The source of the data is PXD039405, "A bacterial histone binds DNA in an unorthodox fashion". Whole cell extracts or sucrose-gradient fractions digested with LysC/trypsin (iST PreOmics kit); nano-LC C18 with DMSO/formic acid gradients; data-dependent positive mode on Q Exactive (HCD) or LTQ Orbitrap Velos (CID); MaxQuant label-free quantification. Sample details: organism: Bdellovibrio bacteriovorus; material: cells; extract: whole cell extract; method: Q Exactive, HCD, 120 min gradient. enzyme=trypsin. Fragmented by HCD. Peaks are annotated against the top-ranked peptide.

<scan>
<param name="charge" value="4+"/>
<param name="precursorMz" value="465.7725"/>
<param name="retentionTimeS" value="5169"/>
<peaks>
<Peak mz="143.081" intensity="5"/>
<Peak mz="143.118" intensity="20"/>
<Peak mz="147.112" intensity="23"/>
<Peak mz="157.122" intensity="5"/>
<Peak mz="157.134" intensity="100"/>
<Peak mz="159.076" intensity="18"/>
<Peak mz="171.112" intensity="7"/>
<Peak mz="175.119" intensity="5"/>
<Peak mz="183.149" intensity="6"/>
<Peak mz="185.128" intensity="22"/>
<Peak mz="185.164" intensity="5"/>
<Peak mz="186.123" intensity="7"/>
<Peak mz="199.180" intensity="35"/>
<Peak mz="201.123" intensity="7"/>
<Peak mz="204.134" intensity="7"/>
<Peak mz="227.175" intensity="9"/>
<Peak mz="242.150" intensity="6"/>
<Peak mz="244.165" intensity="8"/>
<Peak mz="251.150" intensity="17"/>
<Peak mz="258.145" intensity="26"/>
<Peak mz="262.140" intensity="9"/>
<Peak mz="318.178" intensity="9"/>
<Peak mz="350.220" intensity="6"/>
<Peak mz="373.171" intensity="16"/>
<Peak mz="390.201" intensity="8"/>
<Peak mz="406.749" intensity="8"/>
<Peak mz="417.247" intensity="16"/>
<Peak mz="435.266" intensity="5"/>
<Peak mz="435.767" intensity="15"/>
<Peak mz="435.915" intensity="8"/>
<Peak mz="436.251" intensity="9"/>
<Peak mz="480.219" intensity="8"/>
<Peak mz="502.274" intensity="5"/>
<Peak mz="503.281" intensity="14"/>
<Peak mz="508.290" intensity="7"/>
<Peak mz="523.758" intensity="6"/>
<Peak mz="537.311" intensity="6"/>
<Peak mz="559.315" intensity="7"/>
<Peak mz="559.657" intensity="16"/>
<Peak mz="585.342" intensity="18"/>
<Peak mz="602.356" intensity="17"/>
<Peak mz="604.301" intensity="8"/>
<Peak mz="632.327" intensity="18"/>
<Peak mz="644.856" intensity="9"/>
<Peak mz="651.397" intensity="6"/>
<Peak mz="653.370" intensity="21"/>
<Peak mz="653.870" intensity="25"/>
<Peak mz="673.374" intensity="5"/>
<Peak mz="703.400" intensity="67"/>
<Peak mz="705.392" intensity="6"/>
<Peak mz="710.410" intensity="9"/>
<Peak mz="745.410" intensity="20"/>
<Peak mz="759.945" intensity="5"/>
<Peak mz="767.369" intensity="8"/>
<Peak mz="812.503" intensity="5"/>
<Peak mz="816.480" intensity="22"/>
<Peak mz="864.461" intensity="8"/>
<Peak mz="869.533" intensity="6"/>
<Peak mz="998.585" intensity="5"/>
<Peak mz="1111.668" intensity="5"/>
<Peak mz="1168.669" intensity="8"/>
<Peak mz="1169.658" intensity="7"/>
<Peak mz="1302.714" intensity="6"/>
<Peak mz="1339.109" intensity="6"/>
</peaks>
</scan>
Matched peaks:
m/z 147.112: y1
m/z 157.134: a2
m/z 185.128: b2
m/z 186.123: y2-H2O
m/z 204.134: y2
m/z 244.165: a3
m/z 258.145: internal-SAV
m/z 318.178: y3
m/z 350.220: internal-VIH
m/z 406.749: y7++
m/z 417.247: y4
m/z 435.266: y8++
m/z 435.915: y12+++
m/z 436.251: y12+++ M+1
m/z 559.315: y16+++
m/z 585.342: y5-NH3
m/z 602.356: y5
m/z 644.856: y12-NH3++
m/z 653.370: y12++
m/z 653.870: y12++ M+1
m/z 812.503: y7
m/z 869.533: y8
m/z 1111.668: y10
m/z 1168.669: y11
Proposed peptide: AISAVIHGLEGPIK[Carbamidomethyl]VNGK - 90%
Modifications: carbamidomethylation on K14 | Explained intensity: 45% | Species: Bdellovibrio bacteriovorus | Observed mass: 1859.061 Da | Order taken from the database: A1-I2, S3-I6, L9-E10, P12-I13